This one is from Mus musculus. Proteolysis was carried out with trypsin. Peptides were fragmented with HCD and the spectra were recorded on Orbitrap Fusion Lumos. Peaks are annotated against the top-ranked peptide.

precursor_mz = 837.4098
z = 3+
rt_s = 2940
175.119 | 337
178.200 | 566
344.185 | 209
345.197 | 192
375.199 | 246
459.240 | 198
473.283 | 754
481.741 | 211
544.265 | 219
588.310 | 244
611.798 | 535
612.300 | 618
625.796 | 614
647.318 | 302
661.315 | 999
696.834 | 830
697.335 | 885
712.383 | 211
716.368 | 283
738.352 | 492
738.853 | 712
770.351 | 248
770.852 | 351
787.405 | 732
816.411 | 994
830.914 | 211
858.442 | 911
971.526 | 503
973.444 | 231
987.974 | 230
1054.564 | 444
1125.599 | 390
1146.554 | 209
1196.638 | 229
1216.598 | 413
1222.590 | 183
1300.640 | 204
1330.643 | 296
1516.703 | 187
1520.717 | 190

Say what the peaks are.
175.119: y1 | 344.185: b4++ | 473.283: y4 | 544.265: b8++ | 588.310: y5 | 625.796: b9++ | 661.315: b10++ | 696.834: b11++ | 697.335: b11++ 13C | 716.368: y6 | 770.351: b12++ | 770.852: b12++ 13C | 787.405: y7 | 816.411: b5 | 858.442: y8 | 971.526: y9 | 973.444: b7-NH3 | 1054.564: y10-CH4SO | 1125.599: y11-CH4SO | 1196.638: y12-CH4SO

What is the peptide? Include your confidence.
(tmt)-ADRDESSPYAAM(ox)LAAQDVAQR
Chance of being right: 98%

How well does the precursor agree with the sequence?
theoretical_mz=837.4096; error=+0.2 ppm.

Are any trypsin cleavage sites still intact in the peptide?
n = 1; after R3.

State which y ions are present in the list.
y1, y4, y5, y6, y7, y8 and y9.

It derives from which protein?
Small ribosomal subunit protein uS11 (Rps14, P62264), residues 64 to 84.